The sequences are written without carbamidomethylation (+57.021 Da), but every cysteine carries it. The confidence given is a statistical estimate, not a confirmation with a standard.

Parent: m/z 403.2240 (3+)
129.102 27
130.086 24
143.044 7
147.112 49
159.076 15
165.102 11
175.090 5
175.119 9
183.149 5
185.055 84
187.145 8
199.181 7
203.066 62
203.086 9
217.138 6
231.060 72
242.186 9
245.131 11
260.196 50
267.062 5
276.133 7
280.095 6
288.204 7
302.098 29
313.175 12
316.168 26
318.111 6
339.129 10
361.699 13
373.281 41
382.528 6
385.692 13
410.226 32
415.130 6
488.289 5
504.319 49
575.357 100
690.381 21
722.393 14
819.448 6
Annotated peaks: y1 at 175.12; y2 at 288.20; y4 at 488.29; y5++ at 313.18; y6 at 722.39; y6++ at 361.70; y7 at 819.45; y7++ at 410.23; b2 at 276.13
Sequence: FQIPPHAELR, probability 90%
Mods: none
Molecular formula: C56H86N16O14
Calculated mass: 1206.6509 Da
Mass error: -0.6 ppm
Matched intensity: 12%
Cleavages seen: 7 of 9
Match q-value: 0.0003
Order not shown by the fragments: F1-Q2, A7-E8
Apparently also in the isolation window: DDAMLLK, charge 2, m/z 403.21; its peaks: y1 at 147.11; b2 at 231.06; y2 at 260.20; b3 at 302.10; y3 at 373.28; y4 at 504.32; y5 at 575.36; y6 at 690.38

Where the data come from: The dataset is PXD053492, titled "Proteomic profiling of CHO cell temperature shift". Biological source: Cricetulus griseus. Sample conditions: strain: CHO-K1 (monoclonal antibody producing); material: cells; medium: SFM-II; treatment: temperature shift to 31 °C. The sample was digested using trypsin. MS instrument: Orbitrap Eclipse | fragmentation: HCD.